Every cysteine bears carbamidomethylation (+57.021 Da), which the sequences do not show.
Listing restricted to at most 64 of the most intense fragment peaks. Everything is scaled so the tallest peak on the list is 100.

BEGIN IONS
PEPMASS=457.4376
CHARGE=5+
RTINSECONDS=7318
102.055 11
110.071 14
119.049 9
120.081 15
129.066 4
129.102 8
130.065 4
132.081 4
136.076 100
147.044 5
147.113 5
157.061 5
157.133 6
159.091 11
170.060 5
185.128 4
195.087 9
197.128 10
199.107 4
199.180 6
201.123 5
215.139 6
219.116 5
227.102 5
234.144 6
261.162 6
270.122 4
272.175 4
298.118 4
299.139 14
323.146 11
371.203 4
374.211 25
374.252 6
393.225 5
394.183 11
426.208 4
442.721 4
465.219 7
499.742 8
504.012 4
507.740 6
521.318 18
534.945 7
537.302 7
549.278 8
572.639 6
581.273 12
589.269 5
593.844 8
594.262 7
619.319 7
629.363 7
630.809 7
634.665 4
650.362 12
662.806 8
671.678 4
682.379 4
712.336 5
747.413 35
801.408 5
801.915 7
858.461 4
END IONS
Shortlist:
- YYNSDVHRAAFVLPEFARK, 0.99
Molecular formula: C106H155N29O28 | Explained intensity: 52% | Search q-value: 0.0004 | Organism: Homo sapiens | Neutral mass: 2282.152 Da | Order not fixed by the main ion series: Y1-A9, A17-R18
Explained peaks: 102.055 -> imm. E, 110.071 -> imm. H, 120.081 -> imm. F, 129.102 -> y1-H2O, 136.076 -> imm. Y, 147.113 -> y1, 199.107 -> int. PE-CO, 227.102 -> int. PE, 261.162 -> y4 2+, 299.139 -> a2, 374.211 -> y6 2+, 374.252 -> y3, 393.225 -> y10 3+, 521.318 -> y4, 589.269 -> b10 2+, 650.362 -> y5, 662.806 -> b11 2+, 712.336 -> b12 2+, 747.413 -> y6

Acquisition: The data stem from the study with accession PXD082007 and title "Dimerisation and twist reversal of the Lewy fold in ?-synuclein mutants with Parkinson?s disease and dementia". Species sampled: Homo sapiens. Recorded for this sample: material: brain; extract: sarkosyl-insoluble fraction; method: label-free LC-MS/MS, Q Exactive Plus. For digestion, trypsin was used. The peptide ions were fragmented by HCD.